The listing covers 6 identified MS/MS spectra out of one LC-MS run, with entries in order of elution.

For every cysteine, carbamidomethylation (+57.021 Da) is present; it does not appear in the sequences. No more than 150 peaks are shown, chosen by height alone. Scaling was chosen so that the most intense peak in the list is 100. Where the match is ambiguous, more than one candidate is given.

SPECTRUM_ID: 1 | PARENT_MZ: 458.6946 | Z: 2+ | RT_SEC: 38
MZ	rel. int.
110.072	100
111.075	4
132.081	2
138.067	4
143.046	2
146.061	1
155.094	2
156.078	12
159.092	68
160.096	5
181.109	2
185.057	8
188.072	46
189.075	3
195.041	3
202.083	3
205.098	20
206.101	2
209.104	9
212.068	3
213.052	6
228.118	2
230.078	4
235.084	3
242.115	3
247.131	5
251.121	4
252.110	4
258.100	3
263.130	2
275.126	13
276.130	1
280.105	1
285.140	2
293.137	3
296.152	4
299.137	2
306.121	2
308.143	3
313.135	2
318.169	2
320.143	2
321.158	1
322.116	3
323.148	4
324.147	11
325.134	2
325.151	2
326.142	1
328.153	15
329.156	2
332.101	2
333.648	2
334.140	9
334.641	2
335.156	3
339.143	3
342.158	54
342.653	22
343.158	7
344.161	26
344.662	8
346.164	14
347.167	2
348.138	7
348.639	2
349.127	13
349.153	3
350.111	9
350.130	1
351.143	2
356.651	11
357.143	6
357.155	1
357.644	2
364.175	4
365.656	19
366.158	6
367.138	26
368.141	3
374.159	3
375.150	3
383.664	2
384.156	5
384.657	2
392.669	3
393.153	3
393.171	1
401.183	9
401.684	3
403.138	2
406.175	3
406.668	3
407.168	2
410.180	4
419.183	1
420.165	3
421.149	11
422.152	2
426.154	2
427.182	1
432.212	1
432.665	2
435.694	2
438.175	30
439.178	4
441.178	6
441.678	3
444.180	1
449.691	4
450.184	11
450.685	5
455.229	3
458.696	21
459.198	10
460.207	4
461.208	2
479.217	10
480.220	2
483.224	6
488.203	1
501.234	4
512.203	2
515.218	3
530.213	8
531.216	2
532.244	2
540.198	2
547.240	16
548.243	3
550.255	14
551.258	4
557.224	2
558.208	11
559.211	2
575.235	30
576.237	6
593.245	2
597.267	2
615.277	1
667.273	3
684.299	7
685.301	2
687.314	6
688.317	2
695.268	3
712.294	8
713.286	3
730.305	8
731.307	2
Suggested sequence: DNHAHHW, probability 99%
Modifications: none
Precursor mass error: +1.1 ppm
Share of listed intensity explained: 69%
Stretches of unproven order: none
Peak annotations:
  205.098 y1
  342.158 y2
  479.217 y3
  550.255 y4
  687.314 y5
  344.161 y5++
  401.183 y6++
  230.078 b2
  367.138 b3
  438.175 b4
  575.235 b5
  712.294 b6
  356.651 b6++
  324.147 y2-H2O
  461.208 y3-H2O
  532.244 y4-H2O
  392.669 y6-NH3++
  212.068 b2-H2O
  213.052 b2-NH3
  349.127 b3-H2O
  350.111 b3-NH3
  420.165 b4-H2O
  421.149 b4-NH3
  557.224 b5-H2O
  558.208 b5-NH3
  695.268 b6-NH3
  348.138 b6-NH3++
  202.083 a2
  339.143 a3
  410.180 a4
  547.240 a5
  684.299 a6
  449.691 prec-H2O++
  450.184 prec-NH3++
  458.696 prec++
  181.109 HA-CO internal
  209.104 HA internal
  247.131 HH-CO internal
  252.110 NH internal
  275.126 HH internal
  323.148 NHA internal
  346.164 HAH internal
  460.207 NHAH internal
  483.224 HAHH internal
  110.072 immonium H
  159.092 immonium W
  111.075 immonium H isotope
  160.096 immonium W isotope
  206.101 y1 isotope
  276.130 HH internal isotope
  325.151 y2-H2O isotope
  343.158 y2 isotope
  344.662 y5++ isotope
  347.167 HAH internal isotope
  348.639 b6-NH3++ isotope
  350.130 b3-H2O isotope
  357.155 b6++ isotope
  368.141 b3 isotope
  393.171 y6-NH3++ isotope
  401.684 y6++ isotope
  422.152 b4-NH3 isotope
  439.178 b4 isotope
  450.685 prec-NH3++ isotope
  459.198 prec++ isotope
  480.220 y3 isotope
  548.243 a5 isotope
  551.258 y4 isotope
  559.211 b5-NH3 isotope
  576.237 b5 isotope
  685.301 a6 isotope
  688.317 y5 isotope

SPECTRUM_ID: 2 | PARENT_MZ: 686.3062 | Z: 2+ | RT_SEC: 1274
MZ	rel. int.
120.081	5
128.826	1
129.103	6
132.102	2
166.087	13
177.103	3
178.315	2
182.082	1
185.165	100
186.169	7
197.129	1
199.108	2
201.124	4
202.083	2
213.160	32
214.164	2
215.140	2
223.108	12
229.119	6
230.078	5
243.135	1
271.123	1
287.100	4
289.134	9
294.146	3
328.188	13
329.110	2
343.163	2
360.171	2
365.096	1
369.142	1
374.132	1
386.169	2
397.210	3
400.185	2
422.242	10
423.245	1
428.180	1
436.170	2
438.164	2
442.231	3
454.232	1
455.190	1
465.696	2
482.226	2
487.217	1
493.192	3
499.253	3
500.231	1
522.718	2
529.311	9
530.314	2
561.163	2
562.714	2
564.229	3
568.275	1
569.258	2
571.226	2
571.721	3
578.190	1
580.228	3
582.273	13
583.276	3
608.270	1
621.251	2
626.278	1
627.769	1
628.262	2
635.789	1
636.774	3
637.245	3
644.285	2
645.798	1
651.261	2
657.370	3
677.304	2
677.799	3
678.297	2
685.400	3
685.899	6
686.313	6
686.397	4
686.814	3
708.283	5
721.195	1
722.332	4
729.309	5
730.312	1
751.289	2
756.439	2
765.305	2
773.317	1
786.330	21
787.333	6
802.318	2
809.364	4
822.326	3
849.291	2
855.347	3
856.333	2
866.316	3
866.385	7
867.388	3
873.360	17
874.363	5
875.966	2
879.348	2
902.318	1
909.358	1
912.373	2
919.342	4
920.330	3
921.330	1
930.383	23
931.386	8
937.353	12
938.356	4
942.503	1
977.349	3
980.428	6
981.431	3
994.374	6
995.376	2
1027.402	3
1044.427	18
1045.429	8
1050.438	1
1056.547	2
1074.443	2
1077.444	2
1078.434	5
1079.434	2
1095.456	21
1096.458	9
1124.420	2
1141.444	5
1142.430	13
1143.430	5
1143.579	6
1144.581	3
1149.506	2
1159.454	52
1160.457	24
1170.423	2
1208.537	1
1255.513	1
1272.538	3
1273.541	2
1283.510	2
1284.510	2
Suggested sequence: VIDNGSGM(+15.99)CKAGF, probability 99%
Modifications: oxidation on M8
Precursor mass error: +1.4 ppm
Share of listed intensity explained: 76%
Stretches of unproven order: none
Peak annotations:
  166.087 y1
  223.108 y2
  294.146 y3
  422.242 y4
  582.273 y5
  729.309 y6
  786.330 y7
  873.360 y8
  930.383 y9
  465.696 y9++
  1044.427 y10
  522.718 y10++
  1159.454 y11
  580.228 y11++
  1272.538 y12
  636.774 y12++
  213.160 b2
  328.188 b3
  442.231 b4
  499.253 b5
  1149.506 b11
  722.332 y7-CH4SO
  809.364 y8-CH4SO
  855.347 y8-H2O
  856.333 y8-NH3
  428.180 y8-H2O++
  866.385 y9-CH4SO
  912.373 y9-H2O
  980.428 y10-CH4SO
  1027.402 y10-NH3
  1095.456 y11-CH4SO
  1141.444 y11-H2O
  1142.430 y11-NH3
  571.226 y11-H2O++
  571.721 y11-NH3++
  1208.537 y12-CH4SO
  1255.513 y12-NH3
  627.769 y12-H2O++
  628.262 y12-NH3++
  482.226 b5-NH3
  568.275 b6-H2O
  569.258 b6-NH3
  626.278 b7-NH3
  773.317 b8-NH3
  185.165 a2
  677.304 prec-H2O++
  677.799 prec-NH3++
  201.124 ID-CO internal
  202.083 GSG internal
  229.119 ID internal
  230.078 DN internal
  287.100 DNG internal
  289.134 CK internal
  343.163 IDN internal
  360.171 CKA internal
  365.096 GM(+15.99)C internal
  374.132 DNGS internal
  400.185 IDNG internal
  436.170 M(+15.99)CK internal
  493.192 GM(+15.99)CK internal
  120.081 immonium F
  186.169 a2 isotope
  214.164 b2 isotope
  423.245 y4 isotope
  583.276 y5 isotope
  678.297 prec-NH3++ isotope
  730.312 y6 isotope
  787.333 y7 isotope
  867.388 y9-CH4SO isotope
  874.363 y8 isotope
  931.386 y9 isotope
  981.431 y10-CH4SO isotope
  1045.429 y10 isotope
  1096.458 y11-CH4SO isotope
  1143.430 y11-NH3 isotope
  1160.457 y11 isotope
  1273.541 y12 isotope

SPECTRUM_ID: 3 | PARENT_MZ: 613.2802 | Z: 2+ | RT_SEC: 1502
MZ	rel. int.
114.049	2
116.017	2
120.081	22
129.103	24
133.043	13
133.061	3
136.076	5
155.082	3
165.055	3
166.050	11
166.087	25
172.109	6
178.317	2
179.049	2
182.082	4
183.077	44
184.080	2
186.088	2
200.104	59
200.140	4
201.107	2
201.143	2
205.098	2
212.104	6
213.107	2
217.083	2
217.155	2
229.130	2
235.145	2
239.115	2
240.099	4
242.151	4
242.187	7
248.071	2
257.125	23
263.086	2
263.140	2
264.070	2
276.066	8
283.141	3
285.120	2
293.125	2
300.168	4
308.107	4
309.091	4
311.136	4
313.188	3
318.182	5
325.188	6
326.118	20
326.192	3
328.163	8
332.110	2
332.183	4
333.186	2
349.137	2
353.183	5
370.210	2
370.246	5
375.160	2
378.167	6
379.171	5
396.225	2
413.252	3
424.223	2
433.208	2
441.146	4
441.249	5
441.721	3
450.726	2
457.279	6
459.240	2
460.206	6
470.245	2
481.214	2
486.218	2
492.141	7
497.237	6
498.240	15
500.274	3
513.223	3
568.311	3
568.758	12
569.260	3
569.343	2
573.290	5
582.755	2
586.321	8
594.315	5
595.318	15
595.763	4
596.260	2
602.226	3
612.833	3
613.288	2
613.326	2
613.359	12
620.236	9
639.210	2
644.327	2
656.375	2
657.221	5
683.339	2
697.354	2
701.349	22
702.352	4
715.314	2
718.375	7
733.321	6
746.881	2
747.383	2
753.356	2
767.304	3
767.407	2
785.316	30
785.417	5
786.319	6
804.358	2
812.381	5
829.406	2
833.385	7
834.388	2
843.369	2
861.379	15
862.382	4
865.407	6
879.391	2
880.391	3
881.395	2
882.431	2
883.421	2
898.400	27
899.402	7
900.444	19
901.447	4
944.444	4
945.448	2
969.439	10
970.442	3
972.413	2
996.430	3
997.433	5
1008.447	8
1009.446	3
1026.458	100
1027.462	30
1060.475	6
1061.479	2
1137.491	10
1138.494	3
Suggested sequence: AQGALKSEDCF, probability 99%
Modifications: only the fixed ones
Precursor mass error: +1.1 ppm
Share of listed intensity explained: 62%
Stretches of unproven order: A1-Q2
Peak annotations:
  166.087 y1
  326.118 y2
  441.146 y3
  657.221 y5
  785.316 y6
  898.400 y7
  969.439 y8
  1026.458 y9
  200.104 b2
  257.125 b3
  328.163 b4
  441.249 b5
  569.343 b6
  656.375 b7
  785.417 b8
  900.444 b9
  450.726 b9++
  1060.475 b10
  308.107 y2-H2O
  639.210 y5-H2O
  767.304 y6-H2O
  880.391 y7-H2O
  1008.447 y9-H2O
  1137.491 y10-NH3
  568.758 y10-H2O++
  183.077 b2-NH3
  239.115 b3-H2O
  240.099 b3-NH3
  311.136 b4-NH3
  424.223 b5-NH3
  767.407 b8-H2O
  882.431 b9-H2O
  883.421 b9-NH3
  441.721 b9-H2O++
  172.109 a2
  229.130 a3
  300.168 a4
  413.252 a5
  186.088 QG internal
  217.083 SE internal
  242.151 GAL internal
  242.187 LK internal
  248.071 DC-CO internal
  276.066 DC internal
  332.110 SED internal
  370.210 QGAL internal
  370.246 GALK internal
  460.206 KSED internal
  492.141 SEDC internal
  120.081 immonium F
  133.043 immonium C(cam)
  184.080 b2-NH3 isotope
  201.107 b2 isotope
  569.260 y10-H2O++ isotope
  786.319 y6 isotope
  881.395 y7-H2O isotope
  899.402 y7 isotope
  901.447 b9 isotope
  970.442 y8 isotope
  1009.446 y9-H2O isotope
  1027.462 y9 isotope
  1061.479 b10 isotope
  1138.494 y10-NH3 isotope

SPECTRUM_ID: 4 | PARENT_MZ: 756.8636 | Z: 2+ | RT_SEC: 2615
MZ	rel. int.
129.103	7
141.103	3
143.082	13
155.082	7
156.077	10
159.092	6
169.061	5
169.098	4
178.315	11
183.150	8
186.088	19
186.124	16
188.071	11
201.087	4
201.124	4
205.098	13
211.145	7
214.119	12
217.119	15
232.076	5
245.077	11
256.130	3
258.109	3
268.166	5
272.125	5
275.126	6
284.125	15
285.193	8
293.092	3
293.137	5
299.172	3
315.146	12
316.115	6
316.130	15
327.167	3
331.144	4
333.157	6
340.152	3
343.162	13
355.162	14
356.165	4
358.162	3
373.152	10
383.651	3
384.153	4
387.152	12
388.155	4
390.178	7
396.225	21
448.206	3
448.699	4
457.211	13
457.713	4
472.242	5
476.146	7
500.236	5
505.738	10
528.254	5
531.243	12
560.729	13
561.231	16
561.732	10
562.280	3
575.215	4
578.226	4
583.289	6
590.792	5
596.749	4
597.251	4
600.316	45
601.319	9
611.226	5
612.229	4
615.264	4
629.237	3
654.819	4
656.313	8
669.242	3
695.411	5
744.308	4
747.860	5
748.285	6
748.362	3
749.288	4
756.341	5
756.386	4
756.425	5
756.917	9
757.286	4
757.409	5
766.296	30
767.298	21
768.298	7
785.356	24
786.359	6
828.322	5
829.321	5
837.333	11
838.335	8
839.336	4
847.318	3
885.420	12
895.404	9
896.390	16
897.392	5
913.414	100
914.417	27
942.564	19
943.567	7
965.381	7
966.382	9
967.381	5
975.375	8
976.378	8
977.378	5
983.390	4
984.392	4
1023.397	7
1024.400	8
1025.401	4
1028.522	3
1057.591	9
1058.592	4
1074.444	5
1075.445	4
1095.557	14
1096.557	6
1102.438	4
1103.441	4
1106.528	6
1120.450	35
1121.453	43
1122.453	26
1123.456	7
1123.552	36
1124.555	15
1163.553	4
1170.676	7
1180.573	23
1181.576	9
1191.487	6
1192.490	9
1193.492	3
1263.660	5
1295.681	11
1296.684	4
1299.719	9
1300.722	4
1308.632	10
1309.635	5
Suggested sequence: QRNEQEQPLGQW, probability 99%
Modifications: none
Precursor mass error: +0.6 ppm
Share of listed intensity explained: 42%
Stretches of unproven order: Q1-E4
Peak annotations:
  205.098 y1
  333.157 y2
  390.178 y3
  600.316 y5
  528.254 b4
  656.313 b5
  785.356 b6
  913.414 b7
  457.211 b7++
  505.738 b8++
  1123.552 b9
  562.280 b9++
  1180.573 b10
  590.792 b10++
  1308.632 b11
  654.819 b11++
  315.146 y2-H2O
  316.130 y2-NH3
  373.152 y3-NH3
  583.289 y5-NH3
  895.404 b7-H2O
  896.390 b7-NH3
  448.206 b7-H2O++
  448.699 b7-NH3++
  1106.528 b9-NH3
  1163.553 b10-NH3
  885.420 a7
  1095.557 a9
  747.860 prec-H2O++
  268.166 PLG internal
  299.172 LGQ internal
  355.162 EQP internal
  387.152 EQE internal
  396.225 QPLG internal
  159.092 immonium W
  356.165 EQP internal isotope
  388.155 EQE internal isotope
  457.713 b7++ isotope
  601.319 y5 isotope
  748.362 prec-H2O++ isotope
  786.359 b6 isotope
  897.392 b7-NH3 isotope
  914.417 b7 isotope
  1096.557 a9 isotope
  1124.555 b9 isotope
  1181.576 b10 isotope
  1309.635 b11 isotope

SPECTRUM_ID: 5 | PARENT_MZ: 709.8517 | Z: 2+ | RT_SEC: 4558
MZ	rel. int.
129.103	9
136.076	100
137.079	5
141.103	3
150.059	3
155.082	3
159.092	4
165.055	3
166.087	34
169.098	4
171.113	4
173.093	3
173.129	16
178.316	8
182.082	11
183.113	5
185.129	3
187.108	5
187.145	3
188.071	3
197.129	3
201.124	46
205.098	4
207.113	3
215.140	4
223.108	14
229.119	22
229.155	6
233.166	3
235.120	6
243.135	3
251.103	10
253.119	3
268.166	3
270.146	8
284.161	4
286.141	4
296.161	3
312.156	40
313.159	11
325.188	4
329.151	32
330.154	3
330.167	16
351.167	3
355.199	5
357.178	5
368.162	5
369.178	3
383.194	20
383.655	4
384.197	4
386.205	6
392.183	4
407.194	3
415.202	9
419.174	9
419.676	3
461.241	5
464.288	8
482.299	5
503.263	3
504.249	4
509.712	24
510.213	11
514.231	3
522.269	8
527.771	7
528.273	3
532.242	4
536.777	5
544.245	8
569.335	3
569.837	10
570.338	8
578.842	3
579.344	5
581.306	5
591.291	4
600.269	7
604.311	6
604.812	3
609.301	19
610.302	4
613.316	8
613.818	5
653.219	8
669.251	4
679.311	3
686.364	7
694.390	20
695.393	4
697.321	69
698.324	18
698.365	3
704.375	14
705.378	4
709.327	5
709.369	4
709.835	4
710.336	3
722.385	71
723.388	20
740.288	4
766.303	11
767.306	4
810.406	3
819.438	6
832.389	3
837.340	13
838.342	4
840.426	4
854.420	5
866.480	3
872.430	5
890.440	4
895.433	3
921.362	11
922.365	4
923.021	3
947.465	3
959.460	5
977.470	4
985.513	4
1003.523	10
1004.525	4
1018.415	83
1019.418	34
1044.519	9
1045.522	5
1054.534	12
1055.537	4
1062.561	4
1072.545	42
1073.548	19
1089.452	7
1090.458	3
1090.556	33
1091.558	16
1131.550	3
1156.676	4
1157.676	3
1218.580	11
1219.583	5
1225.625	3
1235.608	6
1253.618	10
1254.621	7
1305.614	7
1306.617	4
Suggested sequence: LSSSPHLPPSSYF, probability 99%
Modifications: none
Precursor mass error: +0.8 ppm
Share of listed intensity explained: 52%
Stretches of unproven order: P9-S10
Peak annotations:
  166.087 y1
  329.151 y2
  600.269 y5
  697.321 y6
  810.406 y7
  947.465 y8
  1044.519 y9
  1131.550 y10
  1218.580 y11
  1305.614 y12
  201.124 b2
  609.301 b6
  722.385 b7
  819.438 b8
  1003.523 b10
  1090.556 b11
  1253.618 b12
  679.311 y6-H2O
  183.113 b2-H2O
  270.146 b3-H2O
  357.178 b4-H2O
  591.291 b6-H2O
  704.375 b7-H2O
  985.513 b10-H2O
  1072.545 b11-H2O
  536.777 b11-H2O++
  1235.608 b12-H2O
  173.129 a2
  581.306 a6
  694.390 a7
  1062.561 a11
  1225.625 a12
  223.108 SY-CO internal
  235.120 PH internal
  251.103 SY internal
  369.178 PPSS internal
  532.242 PPSSY internal
  136.076 immonium Y
  137.079 immonium Y isotope
  330.154 y2 isotope
  610.302 b6 isotope
  695.393 a7 isotope
  698.324 y6 isotope
  705.378 b7-H2O isotope
  723.388 b7 isotope
  1004.525 b10 isotope
  1045.522 y9 isotope
  1073.548 b11-H2O isotope
  1091.558 b11 isotope
  1219.583 y11 isotope
  1254.621 b12 isotope
  1306.617 y12 isotope

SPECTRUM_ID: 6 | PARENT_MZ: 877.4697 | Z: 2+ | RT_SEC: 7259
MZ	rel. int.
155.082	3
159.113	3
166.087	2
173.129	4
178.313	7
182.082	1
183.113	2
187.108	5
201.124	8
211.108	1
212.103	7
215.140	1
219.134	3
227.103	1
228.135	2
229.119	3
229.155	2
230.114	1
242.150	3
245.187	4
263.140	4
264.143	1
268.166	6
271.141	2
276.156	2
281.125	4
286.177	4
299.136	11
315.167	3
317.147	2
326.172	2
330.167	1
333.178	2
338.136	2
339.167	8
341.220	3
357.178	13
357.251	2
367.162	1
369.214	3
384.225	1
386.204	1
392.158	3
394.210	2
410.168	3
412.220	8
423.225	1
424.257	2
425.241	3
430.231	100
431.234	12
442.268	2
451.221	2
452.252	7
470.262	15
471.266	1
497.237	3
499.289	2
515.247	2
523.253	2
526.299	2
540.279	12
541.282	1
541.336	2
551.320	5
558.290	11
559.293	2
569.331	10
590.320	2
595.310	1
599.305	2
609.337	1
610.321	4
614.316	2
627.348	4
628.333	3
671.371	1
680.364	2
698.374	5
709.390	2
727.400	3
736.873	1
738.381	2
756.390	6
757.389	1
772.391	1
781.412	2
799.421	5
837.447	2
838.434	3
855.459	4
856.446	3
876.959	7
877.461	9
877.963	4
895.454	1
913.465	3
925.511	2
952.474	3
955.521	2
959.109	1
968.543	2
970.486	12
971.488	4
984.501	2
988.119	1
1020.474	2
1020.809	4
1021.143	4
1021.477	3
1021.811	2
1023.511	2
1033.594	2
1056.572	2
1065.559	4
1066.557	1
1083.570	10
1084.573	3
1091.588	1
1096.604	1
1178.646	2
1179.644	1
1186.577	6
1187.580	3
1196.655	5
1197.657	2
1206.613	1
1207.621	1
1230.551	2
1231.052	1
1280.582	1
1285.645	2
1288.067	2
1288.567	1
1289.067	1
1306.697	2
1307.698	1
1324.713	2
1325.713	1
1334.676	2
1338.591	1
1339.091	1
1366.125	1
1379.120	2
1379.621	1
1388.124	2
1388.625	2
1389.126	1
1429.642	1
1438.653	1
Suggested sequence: EVQLVETGGGLIQPGGSL, probability 99%
Modifications: none
Precursor mass error: -0.5 ppm
Share of listed intensity explained: 60%
Stretches of unproven order: E1-V2, S17-L18
Peak annotations:
  219.134 y2
  276.156 y3
  333.178 y4
  430.231 y5
  558.290 y6
  671.371 y7
  955.521 y11
  1056.572 y12
  229.119 b2
  357.178 b3
  470.262 b4
  569.331 b5
  698.374 b6
  799.421 b7
  856.446 b8
  913.465 b9
  970.486 b10
  1083.570 b11
  1196.655 b12
  1324.713 b13
  315.167 y4-H2O
  412.220 y5-H2O
  540.279 y6-H2O
  211.108 b2-H2O
  339.167 b3-H2O
  452.252 b4-H2O
  551.320 b5-H2O
  680.364 b6-H2O
  781.412 b7-H2O
  838.434 b8-H2O
  895.454 b9-H2O
  952.474 b10-H2O
  1065.559 b11-H2O
  1178.646 b12-H2O
  1306.697 b13-H2O
  201.124 a2
  442.268 a4
  541.336 a5
  155.082 PG internal
  212.103 PGG internal
  228.135 VQ internal
  242.150 QL internal
  299.136 PGGS internal
  330.167 VET internal
  341.220 VQL internal
  431.234 y5 isotope
  471.266 b4 isotope
  541.282 y6-H2O isotope
  559.293 y6 isotope
  971.488 b10 isotope
  1066.557 b11-H2O isotope
  1084.573 b11 isotope
  1179.644 b12-H2O isotope
  1197.657 b12 isotope
  1307.698 b13-H2O isotope
  1325.713 b13 isotope

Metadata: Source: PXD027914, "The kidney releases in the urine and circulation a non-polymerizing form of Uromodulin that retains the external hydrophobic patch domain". The biological material was derived from Homo sapiens. Sample details: method: Orbitrap Fusion Lumos, chymotrypsin digest, EThcD. Protease used: chymotrypsin. These are HCD spectra.